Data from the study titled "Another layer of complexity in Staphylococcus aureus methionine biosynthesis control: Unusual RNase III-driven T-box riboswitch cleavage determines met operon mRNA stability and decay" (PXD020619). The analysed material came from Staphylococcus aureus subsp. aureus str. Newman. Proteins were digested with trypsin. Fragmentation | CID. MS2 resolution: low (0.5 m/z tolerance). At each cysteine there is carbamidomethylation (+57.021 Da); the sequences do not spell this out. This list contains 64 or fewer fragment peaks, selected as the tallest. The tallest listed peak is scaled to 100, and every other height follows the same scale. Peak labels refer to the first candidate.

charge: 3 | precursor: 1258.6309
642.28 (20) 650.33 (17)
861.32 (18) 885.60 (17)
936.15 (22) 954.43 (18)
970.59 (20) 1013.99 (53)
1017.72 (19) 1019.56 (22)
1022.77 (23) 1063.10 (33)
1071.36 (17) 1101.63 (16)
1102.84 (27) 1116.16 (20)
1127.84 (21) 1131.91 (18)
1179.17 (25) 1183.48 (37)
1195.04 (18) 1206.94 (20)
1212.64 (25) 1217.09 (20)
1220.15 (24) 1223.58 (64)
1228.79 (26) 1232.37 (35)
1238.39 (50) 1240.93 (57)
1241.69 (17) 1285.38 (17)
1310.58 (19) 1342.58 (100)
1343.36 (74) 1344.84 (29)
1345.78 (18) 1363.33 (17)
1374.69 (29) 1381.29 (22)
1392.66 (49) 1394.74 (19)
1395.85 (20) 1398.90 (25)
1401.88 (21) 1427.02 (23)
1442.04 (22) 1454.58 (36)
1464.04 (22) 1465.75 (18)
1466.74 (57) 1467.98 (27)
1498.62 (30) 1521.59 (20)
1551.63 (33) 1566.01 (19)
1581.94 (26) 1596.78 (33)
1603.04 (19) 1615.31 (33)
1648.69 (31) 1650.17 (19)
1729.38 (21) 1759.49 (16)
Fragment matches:
- 1648.69: y14
- 970.59: b8
- 1581.94: b13
- 885.60: b15(2+)
- 1013.99: b18(2+)
- 1127.84: b20(2+)
- 1442.04: b25(2+)
- 1498.62: b26(2+)
- 1729.38: b30(2+)
- 1374.69: y12-NH3
Suggested sequence: [Delta:H(2)C(2)]-FAQLLEEIKQQLNSTADAVQEQDQQLSNNFGLQ - 0.35 / other - 0.65
Precursor neutral mass: 3772.871 Da